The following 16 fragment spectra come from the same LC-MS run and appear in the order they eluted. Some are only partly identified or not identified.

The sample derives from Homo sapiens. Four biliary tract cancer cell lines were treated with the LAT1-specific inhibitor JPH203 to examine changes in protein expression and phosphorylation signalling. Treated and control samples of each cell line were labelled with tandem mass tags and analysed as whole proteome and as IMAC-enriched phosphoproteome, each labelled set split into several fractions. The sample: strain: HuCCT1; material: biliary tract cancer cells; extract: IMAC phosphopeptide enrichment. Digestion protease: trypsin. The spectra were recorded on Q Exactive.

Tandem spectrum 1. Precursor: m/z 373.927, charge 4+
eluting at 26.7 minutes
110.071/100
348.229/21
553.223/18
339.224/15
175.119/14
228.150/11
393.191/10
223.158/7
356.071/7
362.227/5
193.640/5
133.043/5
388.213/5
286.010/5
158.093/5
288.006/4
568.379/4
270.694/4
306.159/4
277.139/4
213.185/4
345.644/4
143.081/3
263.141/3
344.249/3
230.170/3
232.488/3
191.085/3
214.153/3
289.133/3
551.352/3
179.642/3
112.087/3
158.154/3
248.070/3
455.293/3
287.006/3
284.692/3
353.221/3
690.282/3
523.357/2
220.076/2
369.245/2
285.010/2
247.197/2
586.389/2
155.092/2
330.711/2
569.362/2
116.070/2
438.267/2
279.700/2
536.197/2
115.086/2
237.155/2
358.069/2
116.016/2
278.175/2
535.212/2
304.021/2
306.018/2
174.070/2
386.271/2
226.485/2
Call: [TMT6plex]-RS[Phospho]LHHC[Carbamidomethyl]SMR
Probability: 0.99
Formula: C54[13C]4H99N21[15N]O18PS2
Calculated mass: 1491.6791 Da
Matched intensity: 60%
Backbone bonds with an ion: 7 of 8
Annotated peaks: y1 at 175.12, y2 at 306.16, y3 at 393.19, y4 at 553.22, y5 at 690.28, y5++ at 345.64, b1 at 386.27, b1++ at 193.64, b2++ at 277.14, y1-NH3 at 158.09, y2-NH3 at 289.13, y4-H2O at 535.21, y4-NH3 at 536.20, b2-H3PO4 at 455.29, b2-H3PO4++ at 228.15, b3-H3PO4 at 568.38, b3-H3PO4++ at 284.69, b4-H3PO4++ at 353.22, int C[Carbamidomethyl]S-CO at 220.08, int C[Carbamidomethyl]S at 248.07, int LHH at 388.21, imm(H) at 110.07, imm(R-NH3) at 112.09, imm(C(cam)) at 133.04, cleaved tag at 230.17

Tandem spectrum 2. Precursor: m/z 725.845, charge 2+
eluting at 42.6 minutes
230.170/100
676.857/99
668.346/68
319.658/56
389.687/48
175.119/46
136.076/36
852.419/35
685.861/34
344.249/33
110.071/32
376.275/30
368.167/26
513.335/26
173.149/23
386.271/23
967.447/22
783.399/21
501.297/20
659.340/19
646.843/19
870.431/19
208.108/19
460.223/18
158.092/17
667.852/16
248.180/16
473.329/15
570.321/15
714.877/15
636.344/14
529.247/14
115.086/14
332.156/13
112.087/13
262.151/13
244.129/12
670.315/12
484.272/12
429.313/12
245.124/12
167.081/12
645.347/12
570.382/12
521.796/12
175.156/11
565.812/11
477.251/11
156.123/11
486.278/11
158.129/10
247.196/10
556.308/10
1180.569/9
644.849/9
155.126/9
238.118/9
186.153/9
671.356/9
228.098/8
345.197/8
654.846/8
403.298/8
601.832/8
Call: [TMT6plex]-RDS[Phospho]LGTYSSR
Probability: 0.99
Formula: C54[13C]4H97N17[15N]O23P
Calculated mass: 1449.6816 Da
Matched intensity: 38%
Backbone bonds with an ion: 6 of 9
Annotated peaks: y1 at 175.12, y2 at 262.15, y6 at 670.32, y7 at 783.40, b1 at 386.27, b2 at 501.30, y1-NH3 at 158.09, y2-NH3 at 245.12, y3-NH3 at 332.16, y8-H3PO4 at 852.42, y9-H3PO4 at 967.45, b2-NH3 at 484.27, b3-H3PO4 at 570.32, parent-H3PO4++ at 676.86, imm(R-NH3) at 112.09, imm(Y) at 136.08, cleaved tag at 230.17

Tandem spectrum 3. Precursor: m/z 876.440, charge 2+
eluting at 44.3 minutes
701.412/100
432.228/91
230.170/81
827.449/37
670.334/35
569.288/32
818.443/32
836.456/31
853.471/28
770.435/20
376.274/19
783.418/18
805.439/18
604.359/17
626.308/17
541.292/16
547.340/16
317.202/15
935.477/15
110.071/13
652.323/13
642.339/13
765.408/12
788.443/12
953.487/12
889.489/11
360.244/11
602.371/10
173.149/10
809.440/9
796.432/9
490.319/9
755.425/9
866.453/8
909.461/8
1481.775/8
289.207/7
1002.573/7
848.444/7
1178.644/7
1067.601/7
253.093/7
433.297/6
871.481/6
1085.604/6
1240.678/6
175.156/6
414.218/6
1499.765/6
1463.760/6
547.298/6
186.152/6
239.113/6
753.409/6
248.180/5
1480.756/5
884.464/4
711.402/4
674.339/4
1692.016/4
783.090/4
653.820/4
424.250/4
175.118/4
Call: [TMT6plex]-SDHTLTS[Phospho]PGGGGK[TMT6plex]
Probability: 0.90
Next best: [TMT6plex]-SDHTLT[Phospho]SPGGGGK[TMT6plex] (prob. 0.05)
The peaks do not settle the modification site.
Formula: C65[13C]8H121N18[15N]2O27P
Calculated mass: 1750.8657 Da
Matched intensity: 65%
Backbone bonds with an ion: 12 of 12
Annotated peaks (best match): y1 at 376.27, y2 at 433.30, y3 at 490.32, y4 at 547.34, y5 at 604.36, y6 at 701.41, b1 at 317.20, b2 at 432.23, b3 at 569.29, b4 at 670.33, b5 at 783.42, b6 at 884.46, y7-H3PO4 at 770.44, y8-H3PO4 at 871.48, y10-H3PO4 at 1085.60, b2-H2O at 414.22, b4-H2O at 652.32, b5-H2O at 765.41, b6-H2O at 866.45, b7-H3PO4 at 953.49, a1 at 289.21, a3 at 541.29, a4 at 642.34, a5 at 755.43, parent-H3PO4++ at 827.45, int HT at 239.11, int DH at 253.09, imm(H) at 110.07, cleaved tag at 230.17

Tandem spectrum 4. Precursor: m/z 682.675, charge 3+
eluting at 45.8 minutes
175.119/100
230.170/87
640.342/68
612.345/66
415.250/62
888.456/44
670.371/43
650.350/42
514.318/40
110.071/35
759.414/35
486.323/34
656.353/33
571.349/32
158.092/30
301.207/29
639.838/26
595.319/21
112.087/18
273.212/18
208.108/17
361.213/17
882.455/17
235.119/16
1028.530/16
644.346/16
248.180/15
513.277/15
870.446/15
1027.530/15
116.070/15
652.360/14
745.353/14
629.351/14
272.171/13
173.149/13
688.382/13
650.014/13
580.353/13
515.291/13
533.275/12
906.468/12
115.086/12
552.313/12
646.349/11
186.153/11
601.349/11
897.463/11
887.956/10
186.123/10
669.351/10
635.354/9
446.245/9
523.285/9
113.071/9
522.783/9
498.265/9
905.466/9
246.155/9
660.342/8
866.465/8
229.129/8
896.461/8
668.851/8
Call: [TMT6plex]-ANVSS[Phospho]PHREFPPATAR
Probability: 0.98
Formula: C83[13C]4H138N26[15N]O28P
Calculated mass: 2045.0047 Da
Matched intensity: 61%
Backbone bonds with an ion: 12 of 15
Annotated peaks: y1 at 175.12, y2 at 246.16, y5 at 515.29, y6 at 612.35, y7 at 759.41, y8 at 888.46, y9++ at 522.78, y11++ at 639.84, b1 at 301.21, b2 at 415.25, b3 at 514.32, b4 at 601.35, y1-NH3 at 158.09, y2-NH3 at 229.13, y5-NH3 at 498.27, y6-NH3 at 595.32, y8-H2O at 870.45, y9-NH3 at 1027.53, b5-H3PO4 at 670.37, b10-H3PO4++ at 668.85, a1 at 273.21, a3 at 486.32, parent-H3PO4+++ at 650.01, int PH at 235.12, imm(H) at 110.07, imm(R-NH3) at 112.09, cleaved tag at 230.17, y9++ iso1 at 523.29, b10-H3PO4++ iso1 at 669.35, y9-NH3 iso1 at 1028.53

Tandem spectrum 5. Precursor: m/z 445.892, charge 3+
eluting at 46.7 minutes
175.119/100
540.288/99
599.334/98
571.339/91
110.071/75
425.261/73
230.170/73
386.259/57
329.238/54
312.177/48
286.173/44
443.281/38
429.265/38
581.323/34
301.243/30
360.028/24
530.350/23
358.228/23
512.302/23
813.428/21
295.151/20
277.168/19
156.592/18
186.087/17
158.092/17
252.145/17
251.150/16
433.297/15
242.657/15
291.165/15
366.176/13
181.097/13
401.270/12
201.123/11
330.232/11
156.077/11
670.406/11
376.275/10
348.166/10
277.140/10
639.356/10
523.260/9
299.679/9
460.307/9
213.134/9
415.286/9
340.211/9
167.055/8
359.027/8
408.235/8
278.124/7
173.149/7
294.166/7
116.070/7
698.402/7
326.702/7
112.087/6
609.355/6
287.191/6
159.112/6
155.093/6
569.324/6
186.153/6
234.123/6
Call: [TMT6plex]-VGGSS[Phospho]VDLHR
Probability: 0.55
Next best: [TMT6plex]-VGGS[Phospho]SVDLHR (prob. 0.40)
The peaks do not settle the modification site.
Annotated peaks (best match): y1 at 175.12, y2 at 312.18, y2++ at 156.59, y3 at 425.26, y3++ at 213.13, y4 at 540.29, y5 at 639.36, b1 at 329.24, b2 at 386.26, b3 at 443.28, y1-NH3 at 158.09, y2-H2O at 294.17, y2-NH3 at 295.15, y3-NH3 at 408.24, y4-NH3 at 523.26, b4-H2O at 512.30, b5-H3PO4 at 599.33, b6-H3PO4 at 698.40, b7-H3PO4 at 813.43, a1 at 301.24, a3 at 415.29, int LH at 251.15, int DLH at 366.18, imm(H) at 110.07, imm(R-NH3) at 112.09, cleaved tag at 230.17

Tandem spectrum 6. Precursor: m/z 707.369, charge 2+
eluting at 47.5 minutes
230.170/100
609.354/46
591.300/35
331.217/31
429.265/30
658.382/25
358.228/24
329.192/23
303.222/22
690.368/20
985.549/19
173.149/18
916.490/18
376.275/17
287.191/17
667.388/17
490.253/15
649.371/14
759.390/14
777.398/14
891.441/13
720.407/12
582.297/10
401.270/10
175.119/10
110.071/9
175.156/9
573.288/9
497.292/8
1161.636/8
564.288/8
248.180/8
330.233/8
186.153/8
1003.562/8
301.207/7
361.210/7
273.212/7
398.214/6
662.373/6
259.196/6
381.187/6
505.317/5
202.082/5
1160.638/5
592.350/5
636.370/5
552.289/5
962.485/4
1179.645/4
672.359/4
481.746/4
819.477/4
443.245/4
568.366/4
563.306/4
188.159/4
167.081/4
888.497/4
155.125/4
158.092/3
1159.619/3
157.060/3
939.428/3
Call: [TMT6plex]-TPS[Phospho]VAGSEK[TMT6plex]
Probability: 0.85
Formula: C52[13C]8H103N12[15N]2O22P
Calculated mass: 1412.7318 Da
Matched intensity: 34%
Backbone bonds with an ion: 7 of 8
Annotated peaks: y1 at 376.28, y2 at 505.32, y3 at 592.35, y4 at 649.37, y5 at 720.41, y6 at 819.48, b1 at 331.22, y7-H3PO4 at 888.50, y8-H3PO4 at 985.55, b3-H3PO4 at 497.29, a1 at 303.22, parent-H3PO4++ at 658.38, cleaved tag at 230.17

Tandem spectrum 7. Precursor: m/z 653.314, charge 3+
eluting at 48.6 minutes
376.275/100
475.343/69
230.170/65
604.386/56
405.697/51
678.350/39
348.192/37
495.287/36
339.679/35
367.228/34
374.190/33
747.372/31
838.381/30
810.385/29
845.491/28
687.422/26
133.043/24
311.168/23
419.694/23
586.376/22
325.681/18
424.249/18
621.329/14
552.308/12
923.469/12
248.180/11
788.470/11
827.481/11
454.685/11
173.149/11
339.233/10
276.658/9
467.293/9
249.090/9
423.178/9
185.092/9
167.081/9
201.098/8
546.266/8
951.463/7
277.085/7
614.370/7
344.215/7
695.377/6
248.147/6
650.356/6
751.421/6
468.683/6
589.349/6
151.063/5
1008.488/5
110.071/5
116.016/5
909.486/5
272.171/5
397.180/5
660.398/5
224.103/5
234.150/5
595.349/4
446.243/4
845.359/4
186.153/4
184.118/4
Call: [TMT6plex]-HGAGS[Phospho]GC[Carbamidomethyl]LGTM[Oxidation]EVK[TMT6plex]
Probability: 0.99
Formula: C72[13C]8H135N20[15N]2O28PS2
Calculated mass: 1956.9204 Da
Matched intensity: 70%
Backbone bonds with an ion: 10 of 13
Annotated peaks: y1 at 376.28, y2 at 475.34, y3 at 604.39, y4 at 751.42, y6 at 909.49, b1 at 367.23, b1++ at 184.12, b2 at 424.25, b3 at 495.29, b3++ at 248.15, b4 at 552.31, b4++ at 276.66, b7++ at 468.68, y3-H2O at 586.38, y4-CH4SO at 687.42, y5-CH4SO at 788.47, y6-CH4SO at 845.49, y6-H2O++ at 446.24, y13-H3PO4++ at 747.37, b5-H3PO4 at 621.33, b5-H3PO4++ at 311.17, b6-H3PO4 at 678.35, b6-H3PO4++ at 339.68, b7-H3PO4 at 838.38, b7-H3PO4++ at 419.69, b8-H3PO4 at 951.46, b9-H3PO4 at 1008.49, a1 at 339.23, a3 at 467.29, int TM[Oxidation] at 249.09, int M[Oxidation]E at 277.09, imm(H) at 110.07, imm(C(cam)) at 133.04, cleaved tag at 230.17

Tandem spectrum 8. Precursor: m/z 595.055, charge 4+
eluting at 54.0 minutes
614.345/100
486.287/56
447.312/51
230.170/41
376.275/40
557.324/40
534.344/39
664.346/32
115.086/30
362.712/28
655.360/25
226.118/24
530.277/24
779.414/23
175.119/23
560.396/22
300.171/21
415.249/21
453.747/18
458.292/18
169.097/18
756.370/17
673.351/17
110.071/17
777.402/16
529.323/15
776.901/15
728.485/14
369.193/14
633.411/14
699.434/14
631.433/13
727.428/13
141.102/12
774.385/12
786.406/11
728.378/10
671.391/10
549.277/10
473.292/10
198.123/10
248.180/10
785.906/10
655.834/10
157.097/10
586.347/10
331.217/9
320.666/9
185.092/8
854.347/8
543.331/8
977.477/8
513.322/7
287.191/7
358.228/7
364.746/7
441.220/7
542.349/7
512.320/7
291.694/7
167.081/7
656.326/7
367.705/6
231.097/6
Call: [TMT6plex]-GAGAAGLPQPPRES[Phospho]PQLHER
Probability: 0.99
Formula: C96[13C]4H163N31[15N]O33P
Calculated mass: 2376.1902 Da
Matched intensity: 42%
Backbone bonds with an ion: 10 of 19
Annotated peaks: y1 at 175.12, y3 at 441.22, y6 at 779.41, b1 at 287.19, b2 at 358.23, b3 at 415.25, b4 at 486.29, b5 at 557.32, b6 at 614.35, b7 at 727.43, y5-H2O at 664.35, y8-H3PO4 at 977.48, y12-H3PO4++ at 728.38, y13-H3PO4++ at 776.90, a4 at 458.29, a6 at 586.35, a7 at 699.43, imm(H) at 110.07, cleaved tag at 230.17, y13-H3PO4++ iso1 at 777.40

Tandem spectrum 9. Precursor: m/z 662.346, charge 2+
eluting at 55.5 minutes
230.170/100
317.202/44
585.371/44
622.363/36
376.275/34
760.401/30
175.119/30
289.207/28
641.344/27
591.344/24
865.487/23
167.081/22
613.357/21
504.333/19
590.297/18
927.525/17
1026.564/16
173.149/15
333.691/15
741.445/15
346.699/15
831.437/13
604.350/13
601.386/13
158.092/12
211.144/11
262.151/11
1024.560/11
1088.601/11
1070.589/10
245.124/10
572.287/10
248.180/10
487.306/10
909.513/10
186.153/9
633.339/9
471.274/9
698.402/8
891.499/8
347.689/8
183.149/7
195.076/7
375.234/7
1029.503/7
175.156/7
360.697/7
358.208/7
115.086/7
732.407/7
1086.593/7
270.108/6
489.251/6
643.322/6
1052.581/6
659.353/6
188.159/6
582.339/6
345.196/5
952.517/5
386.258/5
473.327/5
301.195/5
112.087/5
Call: [TMT6plex]-SPGTS[Phospho]PLLSR
Probability: 0.90
Next best: [TMT6plex]-SPGT[Phospho]SPLLSR (prob. 0.10)
The peaks do not settle the modification site.
Formula: C51[13C]4H96N14[15N]O20P
Calculated mass: 1322.6798 Da
Matched intensity: 39%
Backbone bonds with an ion: 6 of 9
Annotated peaks (best match): y1 at 175.12, y2 at 262.15, y3 at 375.23, y5 at 585.37, b1 at 317.20, b3 at 471.27, y1-NH3 at 158.09, y2-NH3 at 245.12, y3-NH3 at 358.21, y9-H3PO4 at 909.51, b5-H3PO4 at 641.34, a1 at 289.21, a2 at 386.26, parent-H3PO4++ at 613.36, imm(R-NH3) at 112.09, cleaved tag at 230.17

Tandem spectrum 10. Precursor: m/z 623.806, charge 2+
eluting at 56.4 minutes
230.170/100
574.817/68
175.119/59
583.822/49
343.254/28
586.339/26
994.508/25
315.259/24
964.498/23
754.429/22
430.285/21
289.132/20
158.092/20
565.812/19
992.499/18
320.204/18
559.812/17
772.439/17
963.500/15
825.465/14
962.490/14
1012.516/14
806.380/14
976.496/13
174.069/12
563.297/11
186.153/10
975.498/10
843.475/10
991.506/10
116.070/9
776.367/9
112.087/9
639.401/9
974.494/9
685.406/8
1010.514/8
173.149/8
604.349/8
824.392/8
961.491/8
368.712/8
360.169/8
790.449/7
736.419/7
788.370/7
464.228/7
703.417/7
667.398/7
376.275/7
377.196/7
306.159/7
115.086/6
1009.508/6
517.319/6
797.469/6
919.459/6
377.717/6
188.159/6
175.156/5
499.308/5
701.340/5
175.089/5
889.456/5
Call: [TMT6plex]-LSSS[Phospho]VSAMR
Probability: 0.75
Next best: [TMT6plex]-LSSSVS[Phospho]AMR (prob. 0.20); [TMT6plex]-LSS[Phospho]SVSAMR (prob. 0.05)
The peaks do not settle the modification site.
Annotated peaks (best match): y1 at 175.12, y2 at 306.16, y3 at 377.20, y4 at 464.23, y5 at 563.30, b1 at 343.25, b2 at 430.29, b3 at 517.32, y1-NH3 at 158.09, y2-NH3 at 289.13, y3-NH3 at 360.17, y8-H3PO4 at 806.38, b3-H2O at 499.31, b4-H3PO4 at 586.34, b5-H3PO4 at 685.41, b6-H3PO4 at 772.44, b7-H3PO4 at 843.48, a1 at 315.26, parent-H3PO4++ at 574.82, imm(R-NH3) at 112.09, cleaved tag at 230.17

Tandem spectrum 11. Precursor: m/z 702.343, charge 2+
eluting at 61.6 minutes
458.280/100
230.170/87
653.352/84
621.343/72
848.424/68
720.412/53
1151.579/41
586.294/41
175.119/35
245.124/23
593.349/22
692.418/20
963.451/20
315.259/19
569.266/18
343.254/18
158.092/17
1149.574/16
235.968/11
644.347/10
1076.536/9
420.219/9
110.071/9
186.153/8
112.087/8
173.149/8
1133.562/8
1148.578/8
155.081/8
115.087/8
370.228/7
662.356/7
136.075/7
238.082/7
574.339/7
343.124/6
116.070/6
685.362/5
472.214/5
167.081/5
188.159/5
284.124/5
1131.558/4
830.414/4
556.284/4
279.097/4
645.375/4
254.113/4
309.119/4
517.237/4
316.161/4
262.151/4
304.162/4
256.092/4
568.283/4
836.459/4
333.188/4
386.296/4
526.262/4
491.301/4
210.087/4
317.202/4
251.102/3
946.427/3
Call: [TMT6plex]-LDYVPS[Phospho]SASR
Probability: 0.95
Formula: C55[13C]4H96N14[15N]O22P
Calculated mass: 1402.6697 Da
Matched intensity: 72%
Backbone bonds with an ion: 8 of 9
Annotated peaks: y1 at 175.12, y2 at 262.15, y3 at 333.19, y4 at 420.22, b1 at 343.25, b2 at 458.28, b3 at 621.34, b4 at 720.41, y1-NH3 at 158.09, y2-NH3 at 245.12, y3-NH3 at 316.16, y6-H3PO4 at 586.29, y7-H3PO4 at 685.36, y8-H3PO4 at 848.42, y9-H3PO4 at 963.45, a1 at 315.26, a3 at 593.35, a4 at 692.42, parent-H3PO4++ at 653.35, int DY-CO at 251.10, int DY at 279.10, imm(R-NH3) at 112.09, imm(Y) at 136.08, cleaved tag at 230.17

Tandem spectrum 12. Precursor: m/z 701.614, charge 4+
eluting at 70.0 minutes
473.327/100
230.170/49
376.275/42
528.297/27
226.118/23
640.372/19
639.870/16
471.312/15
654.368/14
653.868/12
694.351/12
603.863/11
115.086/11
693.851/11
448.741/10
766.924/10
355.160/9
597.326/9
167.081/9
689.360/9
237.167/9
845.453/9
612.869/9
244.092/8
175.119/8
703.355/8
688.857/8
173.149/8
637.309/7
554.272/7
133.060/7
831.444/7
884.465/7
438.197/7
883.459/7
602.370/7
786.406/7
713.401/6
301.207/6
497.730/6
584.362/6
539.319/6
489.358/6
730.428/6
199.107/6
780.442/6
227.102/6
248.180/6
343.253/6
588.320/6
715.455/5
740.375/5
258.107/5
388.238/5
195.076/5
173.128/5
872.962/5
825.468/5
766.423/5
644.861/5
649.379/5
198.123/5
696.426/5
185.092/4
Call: [TMT6plex]-ASAS[Phospho]PDRIPSLPQETVDQEPK[TMT6plex]
Probability: 0.98
Formula: C112[13C]8H198N29[15N]2O43P
Calculated mass: 2802.4206 Da
Matched intensity: 65%
Backbone bonds with an ion: 9 of 20
Annotated peaks: y1 at 376.28, y2 at 473.33, y2++ at 237.17, y3 at 602.37, y4 at 730.43, y5 at 845.45, b1 at 301.21, b2 at 388.24, b7++ at 497.73, b8++ at 554.27, y3-H2O at 584.36, y4-NH3 at 713.40, b4-H3PO4 at 528.30, b6-H3PO4 at 740.38, b7-H3PO4++ at 448.74, b10-H3PO4++ at 597.33, b10-H2O++ at 637.31, b11-H3PO4++ at 653.87, b11-H2O++ at 693.85, b13-H3PO4++ at 766.42, int PS-H2O at 167.08, int PS at 185.09, int PQ-CO at 198.12, int EP-CO at 199.11, int PQ at 226.12, int EP at 227.10, int DQ at 244.09, int QE at 258.11, int PQE at 355.16, cleaved tag at 230.17, b11-H3PO4++ iso1 at 654.37, b11-H2O++ iso1 at 694.35

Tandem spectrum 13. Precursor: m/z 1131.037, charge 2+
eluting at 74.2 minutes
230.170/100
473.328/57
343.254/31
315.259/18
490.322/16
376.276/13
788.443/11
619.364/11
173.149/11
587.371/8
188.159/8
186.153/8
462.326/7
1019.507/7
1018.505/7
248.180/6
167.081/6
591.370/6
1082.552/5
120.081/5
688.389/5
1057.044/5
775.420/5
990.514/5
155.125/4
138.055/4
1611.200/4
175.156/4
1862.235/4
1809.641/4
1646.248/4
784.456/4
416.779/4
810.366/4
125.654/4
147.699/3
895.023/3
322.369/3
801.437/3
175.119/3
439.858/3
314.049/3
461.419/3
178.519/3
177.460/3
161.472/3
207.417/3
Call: [TMT6plex]-LFES[Phospho]SENIEDSNNPK[TMT6plex]
Probability: 0.70
Next best: [TMT6plex]-LFESS[Phospho]ENIEDSNNPK[TMT6plex] (prob. 0.30)
The peaks do not settle the modification site.
Annotated peaks (best match): y1 at 376.28, y2 at 473.33, y3 at 587.37, y5 at 788.44, b1 at 343.25, b2 at 490.32, b3 at 619.36, b4-H3PO4 at 688.39, b5-H3PO4 at 775.42, b7-H3PO4 at 1018.51, a1 at 315.26, a2 at 462.33, a3 at 591.37, imm(F) at 120.08, cleaved tag at 230.17, b7-H3PO4 iso1 at 1019.51

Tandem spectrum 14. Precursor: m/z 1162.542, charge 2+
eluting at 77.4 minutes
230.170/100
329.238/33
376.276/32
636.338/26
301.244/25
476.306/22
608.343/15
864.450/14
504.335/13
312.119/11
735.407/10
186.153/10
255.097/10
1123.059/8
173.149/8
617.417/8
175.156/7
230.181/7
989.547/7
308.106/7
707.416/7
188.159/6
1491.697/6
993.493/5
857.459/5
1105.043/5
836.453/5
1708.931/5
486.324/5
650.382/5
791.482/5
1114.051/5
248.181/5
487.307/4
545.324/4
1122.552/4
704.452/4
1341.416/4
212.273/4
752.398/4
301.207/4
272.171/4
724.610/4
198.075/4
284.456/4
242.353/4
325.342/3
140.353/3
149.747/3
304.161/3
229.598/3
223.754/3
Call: [TMT6plex]-VFC[Carbamidomethyl]VEEEDS[Phospho]ESSLQK[TMT6plex]
Probability: 0.98
Formula: C90[13C]8H157N20[15N]2O38PS
Calculated mass: 2323.0697 Da
Matched intensity: 69%
Backbone bonds with an ion: 11 of 14
Annotated peaks: y1 at 376.28, y2 at 504.34, y3 at 617.42, y4 at 704.45, y5 at 791.48, b1 at 329.24, b2 at 476.31, b3 at 636.34, b4 at 735.41, b5 at 864.45, b6 at 993.49, y2-H2O at 486.32, y2-NH3 at 487.31, y7-H3PO4 at 989.55, y11-H3PO4 at 1491.70, a1 at 301.24, a3 at 608.34, a4 at 707.42, a5 at 836.45, int FC[Carbamidomethyl] at 308.11, cleaved tag at 230.17

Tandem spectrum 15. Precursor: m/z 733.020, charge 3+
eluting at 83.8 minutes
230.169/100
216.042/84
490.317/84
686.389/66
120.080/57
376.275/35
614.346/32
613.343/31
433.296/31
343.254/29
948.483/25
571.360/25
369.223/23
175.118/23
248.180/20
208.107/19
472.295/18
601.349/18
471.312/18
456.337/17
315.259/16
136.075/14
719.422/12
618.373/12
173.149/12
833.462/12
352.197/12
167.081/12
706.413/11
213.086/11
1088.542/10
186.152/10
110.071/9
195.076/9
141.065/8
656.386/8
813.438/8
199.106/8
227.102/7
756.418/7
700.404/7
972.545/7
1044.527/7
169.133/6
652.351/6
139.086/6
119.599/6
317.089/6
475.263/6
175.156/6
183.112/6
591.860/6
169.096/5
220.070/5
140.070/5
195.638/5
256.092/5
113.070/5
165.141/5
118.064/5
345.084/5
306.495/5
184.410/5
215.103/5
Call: [TMT6plex]-LLDDFDGT[Phospho]YETQGGK[TMT6plex]
Probability: 0.75
Next best: [TMT6plex]-LLDDFDGTY[Phospho]ETQGGK[TMT6plex] (prob. 0.20)
The peaks do not settle the modification site.
Annotated peaks (best match): y1 at 376.28, y2 at 433.30, y3 at 490.32, y4 at 618.37, y5 at 719.42, b1 at 343.25, b2 at 456.34, b3 at 571.36, b4 at 686.39, b5 at 833.46, b6 at 948.48, y4-NH3 at 601.35, b8-H3PO4 at 1088.54, a1 at 315.26, int T[Phospho]Y-CO at 317.09, int T[Phospho]Y at 345.08, imm(F) at 120.08, imm(Y) at 136.08, cleaved tag at 230.17

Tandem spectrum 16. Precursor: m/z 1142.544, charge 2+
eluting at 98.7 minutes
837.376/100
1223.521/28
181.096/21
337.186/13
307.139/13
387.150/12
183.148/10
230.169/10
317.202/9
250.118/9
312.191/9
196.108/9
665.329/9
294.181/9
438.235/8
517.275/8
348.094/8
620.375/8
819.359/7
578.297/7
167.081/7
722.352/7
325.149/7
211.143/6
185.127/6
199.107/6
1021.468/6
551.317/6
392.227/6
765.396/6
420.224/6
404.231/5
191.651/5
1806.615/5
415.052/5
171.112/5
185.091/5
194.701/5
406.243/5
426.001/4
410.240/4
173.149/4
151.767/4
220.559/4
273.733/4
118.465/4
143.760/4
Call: [TMT6plex]-SSSSSGDPSSDPLGS[Phospho]PTLLAL
Probability: 0.80
Next best: [TMT6plex]-SSSSSGDPSSDPLGSPT[Phospho]LLAL (prob. 0.05)
The peaks do not settle the modification site.
Annotated peaks (best match): b1 at 317.20, b2 at 404.23, b4 at 578.30, b5 at 665.33, b6 at 722.35, b7 at 837.38, b9 at 1021.47, b11 at 1223.52, y2-H2O at 185.13, b7-H2O at 819.36, int PTL-H2O at 294.18, int PTL at 312.19, int DPSS at 387.15, cleaved tag at 230.17